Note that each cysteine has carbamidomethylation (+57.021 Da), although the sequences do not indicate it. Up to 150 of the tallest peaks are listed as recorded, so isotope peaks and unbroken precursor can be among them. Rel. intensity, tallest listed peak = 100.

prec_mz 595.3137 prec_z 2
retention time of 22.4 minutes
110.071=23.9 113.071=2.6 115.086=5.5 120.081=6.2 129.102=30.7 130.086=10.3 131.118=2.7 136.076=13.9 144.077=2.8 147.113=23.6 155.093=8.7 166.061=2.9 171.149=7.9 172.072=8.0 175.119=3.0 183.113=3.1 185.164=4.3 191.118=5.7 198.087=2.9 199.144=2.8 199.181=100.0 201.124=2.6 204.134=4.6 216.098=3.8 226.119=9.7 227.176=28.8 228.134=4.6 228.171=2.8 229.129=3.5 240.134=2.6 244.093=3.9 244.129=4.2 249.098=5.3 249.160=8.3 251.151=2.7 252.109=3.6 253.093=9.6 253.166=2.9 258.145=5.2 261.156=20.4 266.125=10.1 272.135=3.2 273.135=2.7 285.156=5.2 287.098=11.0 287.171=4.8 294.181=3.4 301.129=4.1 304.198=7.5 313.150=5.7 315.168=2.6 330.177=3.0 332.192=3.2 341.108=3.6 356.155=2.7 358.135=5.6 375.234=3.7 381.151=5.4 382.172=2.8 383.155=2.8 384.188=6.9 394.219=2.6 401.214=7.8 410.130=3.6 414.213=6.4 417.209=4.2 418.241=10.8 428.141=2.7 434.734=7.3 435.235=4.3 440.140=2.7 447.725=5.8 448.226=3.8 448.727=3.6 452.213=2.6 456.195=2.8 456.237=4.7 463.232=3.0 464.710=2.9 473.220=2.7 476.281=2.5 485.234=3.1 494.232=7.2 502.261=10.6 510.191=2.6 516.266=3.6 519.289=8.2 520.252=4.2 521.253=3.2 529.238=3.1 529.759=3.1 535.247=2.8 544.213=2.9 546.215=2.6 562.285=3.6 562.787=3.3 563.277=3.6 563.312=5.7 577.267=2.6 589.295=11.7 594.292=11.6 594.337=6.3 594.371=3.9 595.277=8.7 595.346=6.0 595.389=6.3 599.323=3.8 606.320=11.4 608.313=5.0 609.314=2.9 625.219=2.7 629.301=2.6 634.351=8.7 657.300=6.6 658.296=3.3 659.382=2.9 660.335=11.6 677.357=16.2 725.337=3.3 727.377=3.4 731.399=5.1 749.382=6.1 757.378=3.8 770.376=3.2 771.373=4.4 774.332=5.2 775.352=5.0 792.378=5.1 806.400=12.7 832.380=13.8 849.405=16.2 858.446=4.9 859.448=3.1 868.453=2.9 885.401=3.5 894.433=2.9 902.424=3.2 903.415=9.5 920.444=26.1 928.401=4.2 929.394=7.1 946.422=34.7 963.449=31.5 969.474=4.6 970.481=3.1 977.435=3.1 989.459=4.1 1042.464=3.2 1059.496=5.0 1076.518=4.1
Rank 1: LLNGDASTN(deam)RK
Estimated probability: 0.65
Could also be: LLNGDASTNR(cit)K, 0.30
Protein: 1-phosphatidylinositol 4,5-bisphosphate phosphodiesterase eta-2 (PLCH2, O75038) | Protein positions: 501-511 | Taxon: Homo sapiens | Neutral mass: 1188.613 Da
Identified fragments for the first candidate:
129.10 y1-H2O
130.09 y1-NH3
144.08 int NG-CO
147.11 y1
172.07 int NG
199.18 a2
227.18 b2
228.13 int LN
244.09 int GDA
272.14 int N(deam)R
285.16 int LNG
287.10 int NGD
330.18 y6-H2O++
358.14 int NGDA
401.21 y3-NH3
418.24 y3
473.22 y9-H2O++
502.26 y4-NH3
519.29 y4
529.76 y10-H2O++
589.30 y5-NH3
606.32 y5
660.34 y6-NH3
677.36 y6
775.35 y7-NH3
792.38 y7
832.38 y8-NH3
849.41 y8
946.42 y9-NH3
963.45 y9

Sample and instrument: The sample is from Homo sapiens. Experimental condition: clinical group: histologically normal; time: adult; material: retina; extract: basic reversed-phase peptide fractionation; method: basic reversed-phase fractionation, LTQ Orbitrap Elite; fraction: 03. The protein sample was treated with trypsin for digestion. Fragmentation was carried out by HCD.